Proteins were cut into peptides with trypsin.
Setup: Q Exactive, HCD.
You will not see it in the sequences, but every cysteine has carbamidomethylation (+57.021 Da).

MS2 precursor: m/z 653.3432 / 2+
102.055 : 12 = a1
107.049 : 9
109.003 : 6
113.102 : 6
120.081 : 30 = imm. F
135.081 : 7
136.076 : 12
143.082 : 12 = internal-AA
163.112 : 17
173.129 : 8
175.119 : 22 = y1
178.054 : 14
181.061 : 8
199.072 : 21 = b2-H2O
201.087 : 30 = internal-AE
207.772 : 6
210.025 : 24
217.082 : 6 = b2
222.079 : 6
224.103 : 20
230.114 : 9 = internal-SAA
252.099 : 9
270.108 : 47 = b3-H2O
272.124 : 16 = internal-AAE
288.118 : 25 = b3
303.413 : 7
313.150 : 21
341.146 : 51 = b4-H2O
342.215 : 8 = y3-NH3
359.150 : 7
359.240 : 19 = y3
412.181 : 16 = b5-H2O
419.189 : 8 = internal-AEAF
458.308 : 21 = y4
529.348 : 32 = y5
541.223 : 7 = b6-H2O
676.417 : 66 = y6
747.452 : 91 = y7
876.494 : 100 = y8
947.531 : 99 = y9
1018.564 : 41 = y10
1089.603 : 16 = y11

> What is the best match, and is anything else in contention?
ESAAAEAFAVALR, 99%

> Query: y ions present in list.
y1, y3, y4, y5, y6, y7, y8, y9, y10 and y11.

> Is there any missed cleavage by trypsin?
It has none.

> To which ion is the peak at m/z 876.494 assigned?
The annotation at m/z 876.494 is y8, which stands for the last 8 residues (EAFAVALR), charge 1+.

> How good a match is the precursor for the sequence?
That is an error of -0.5 ppm, since the calculated m/z is 653.3435.